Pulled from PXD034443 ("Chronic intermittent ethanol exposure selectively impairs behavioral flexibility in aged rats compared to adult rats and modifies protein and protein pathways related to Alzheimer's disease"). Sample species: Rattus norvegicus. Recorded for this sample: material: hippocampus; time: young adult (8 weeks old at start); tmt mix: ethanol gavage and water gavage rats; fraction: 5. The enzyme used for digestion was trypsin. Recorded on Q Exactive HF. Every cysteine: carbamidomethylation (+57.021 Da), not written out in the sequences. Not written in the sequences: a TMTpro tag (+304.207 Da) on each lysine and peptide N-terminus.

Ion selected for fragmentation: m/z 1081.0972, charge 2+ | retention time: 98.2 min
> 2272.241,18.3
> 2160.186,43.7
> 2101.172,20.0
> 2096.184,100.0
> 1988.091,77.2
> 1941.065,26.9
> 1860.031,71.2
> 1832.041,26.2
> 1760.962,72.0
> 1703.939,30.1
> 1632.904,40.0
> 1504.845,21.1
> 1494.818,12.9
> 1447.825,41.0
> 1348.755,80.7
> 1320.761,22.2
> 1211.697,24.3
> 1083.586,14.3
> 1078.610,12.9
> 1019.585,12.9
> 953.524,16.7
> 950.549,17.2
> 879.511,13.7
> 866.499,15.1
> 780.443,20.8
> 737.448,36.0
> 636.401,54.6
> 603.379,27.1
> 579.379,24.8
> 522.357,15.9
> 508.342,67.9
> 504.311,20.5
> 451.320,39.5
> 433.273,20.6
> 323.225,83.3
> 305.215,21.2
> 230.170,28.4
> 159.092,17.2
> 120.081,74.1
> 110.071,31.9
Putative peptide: QAVSM[+15.9949]FVQAVEEAK
Reliability: confident, 99%
Alternatives: n/a
Formula: C83[13C]14H159N19[15N]4O29S; Error: +2.4 ppm; Cleavages seen: 9 of 13; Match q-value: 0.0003; Protein: Alpha-aminoadipic semialdehyde dehydrogenase (Aldh7a1, Q64057); Protein's organism: Rattus norvegicus; Measured neutral mass: 2160.180 Da
Labelled peaks: 120.08 [imm. F]; 305.22 [intact tag]; 433.27 [b1]; 451.32 [y1]; 504.31 [b2]; 522.36 [y2]; 603.38 [b3]; 780.44 [y4]; 879.51 [y5]; 950.55 [y6]; 1019.59 [b7-CH4SO]; 1078.61 [y7]; 1083.59 [b7]; 1494.82 [y11-CH4SO]